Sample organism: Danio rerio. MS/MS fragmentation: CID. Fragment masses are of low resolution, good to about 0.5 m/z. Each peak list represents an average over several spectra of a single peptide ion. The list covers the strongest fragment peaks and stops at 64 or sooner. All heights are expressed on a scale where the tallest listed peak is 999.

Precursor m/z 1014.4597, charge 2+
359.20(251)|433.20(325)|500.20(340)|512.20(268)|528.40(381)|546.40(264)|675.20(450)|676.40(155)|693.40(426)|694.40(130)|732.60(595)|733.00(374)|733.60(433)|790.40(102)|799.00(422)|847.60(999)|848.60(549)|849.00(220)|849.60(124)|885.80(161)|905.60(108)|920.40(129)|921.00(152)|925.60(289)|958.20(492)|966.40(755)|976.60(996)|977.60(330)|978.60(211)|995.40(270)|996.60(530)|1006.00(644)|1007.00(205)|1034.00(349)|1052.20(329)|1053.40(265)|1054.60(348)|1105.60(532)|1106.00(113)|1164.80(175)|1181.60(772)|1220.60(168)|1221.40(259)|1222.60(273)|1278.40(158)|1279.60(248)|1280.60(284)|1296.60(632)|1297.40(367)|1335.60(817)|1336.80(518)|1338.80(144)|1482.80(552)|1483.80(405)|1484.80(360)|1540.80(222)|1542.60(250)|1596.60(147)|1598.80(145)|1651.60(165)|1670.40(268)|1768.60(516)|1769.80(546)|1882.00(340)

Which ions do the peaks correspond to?
  359.20 y(3)
  732.60 y(6)
  847.60 y(7)
  976.60 y(8)
  1105.60 y(9)
  1220.60 y(10)
  1335.60 y(11)
  1482.80 y(12)
  433.20 b(3)
  546.40 b(4)
  693.40 b(5)
  1181.60 b(9)
  1296.60 b(10)
  1540.80 b(12)
  1882.00 b(15)
  528.40 b(4)-H2O
  790.40 b(6)-H2O
  905.60 b(7)-H2O
  1279.60 b(10)-NH3
  694.40 b(5) isotope
  848.60 y(7) isotope
  977.60 y(8) isotope
  1297.40 b(10) isotope
  1483.80 y(12) isotope

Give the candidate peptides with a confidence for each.
(ac)-FDQLFDDEEDPFEVLK
How sure: almost certain